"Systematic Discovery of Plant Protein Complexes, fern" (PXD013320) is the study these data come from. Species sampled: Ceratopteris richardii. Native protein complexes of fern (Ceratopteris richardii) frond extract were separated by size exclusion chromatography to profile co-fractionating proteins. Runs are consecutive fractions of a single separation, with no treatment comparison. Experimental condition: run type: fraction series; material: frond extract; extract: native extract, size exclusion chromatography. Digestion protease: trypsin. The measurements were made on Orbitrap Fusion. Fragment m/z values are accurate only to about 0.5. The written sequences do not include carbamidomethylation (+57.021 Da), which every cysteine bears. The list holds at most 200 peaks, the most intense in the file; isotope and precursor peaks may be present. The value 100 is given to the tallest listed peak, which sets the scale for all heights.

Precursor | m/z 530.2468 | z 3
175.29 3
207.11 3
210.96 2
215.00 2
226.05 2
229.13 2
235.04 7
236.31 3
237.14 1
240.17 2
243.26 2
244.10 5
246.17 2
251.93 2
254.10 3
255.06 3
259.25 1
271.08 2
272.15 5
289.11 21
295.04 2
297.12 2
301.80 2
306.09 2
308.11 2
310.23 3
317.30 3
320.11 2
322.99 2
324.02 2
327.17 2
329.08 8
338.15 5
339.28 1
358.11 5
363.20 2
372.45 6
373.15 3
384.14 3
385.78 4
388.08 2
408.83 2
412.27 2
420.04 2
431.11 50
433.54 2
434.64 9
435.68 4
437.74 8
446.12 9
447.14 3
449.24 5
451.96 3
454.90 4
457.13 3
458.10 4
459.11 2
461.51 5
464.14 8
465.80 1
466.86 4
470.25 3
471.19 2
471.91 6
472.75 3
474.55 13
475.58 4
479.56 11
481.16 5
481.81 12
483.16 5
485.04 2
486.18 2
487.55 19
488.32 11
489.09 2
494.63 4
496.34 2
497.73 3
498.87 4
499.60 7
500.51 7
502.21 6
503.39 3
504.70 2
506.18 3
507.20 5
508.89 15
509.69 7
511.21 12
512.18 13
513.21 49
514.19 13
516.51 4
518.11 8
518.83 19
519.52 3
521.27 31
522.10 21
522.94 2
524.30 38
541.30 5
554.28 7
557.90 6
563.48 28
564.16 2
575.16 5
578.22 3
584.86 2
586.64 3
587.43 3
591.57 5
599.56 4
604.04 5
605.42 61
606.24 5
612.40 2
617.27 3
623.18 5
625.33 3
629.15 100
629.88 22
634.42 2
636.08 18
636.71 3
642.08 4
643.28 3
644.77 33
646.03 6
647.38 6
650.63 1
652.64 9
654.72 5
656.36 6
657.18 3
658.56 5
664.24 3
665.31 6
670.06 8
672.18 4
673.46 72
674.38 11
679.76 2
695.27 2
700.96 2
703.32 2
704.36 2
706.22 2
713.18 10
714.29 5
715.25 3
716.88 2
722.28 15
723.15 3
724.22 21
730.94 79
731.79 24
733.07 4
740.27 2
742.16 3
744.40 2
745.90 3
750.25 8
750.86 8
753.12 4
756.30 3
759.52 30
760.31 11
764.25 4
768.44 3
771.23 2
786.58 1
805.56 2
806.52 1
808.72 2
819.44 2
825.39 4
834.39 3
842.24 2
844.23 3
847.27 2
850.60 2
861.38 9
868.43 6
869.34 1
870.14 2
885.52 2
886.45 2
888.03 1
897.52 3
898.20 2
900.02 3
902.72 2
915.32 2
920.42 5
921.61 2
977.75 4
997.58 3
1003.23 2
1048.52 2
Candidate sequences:
#1 AGDGYEKPDDGTHVK	0.99
Modified residues: none
Chemical formula: C67H101N19O26
Matched intensity: 21%
Backbone bonds with an ion: 8 of 14
From protein: peptidylprolyl isomerase (KP509_39G059500, A0A8T2Q1T4)
Position in protein: 288-302
Residues the ladder does not order: E6-K7, P8-D9, G11-K15
Peak assignments: 541.30 y5 | 656.36 y6 +D | 868.43 y8 +PD | 434.64 y8++ | 563.48 y10++ +EK | 644.77 y11++ +Y | 673.46 y12++ +G | 730.94 y13++ +D | 759.52 y14++ +G | 244.10 b3 +AGD | 464.14 b5 +GY | 446.12 b5-H2O | 481.81 b14+++ or y13-H2O+++ | 447.14 b5-H2O 13C | 657.18 y6 13C | 869.34 y8 13C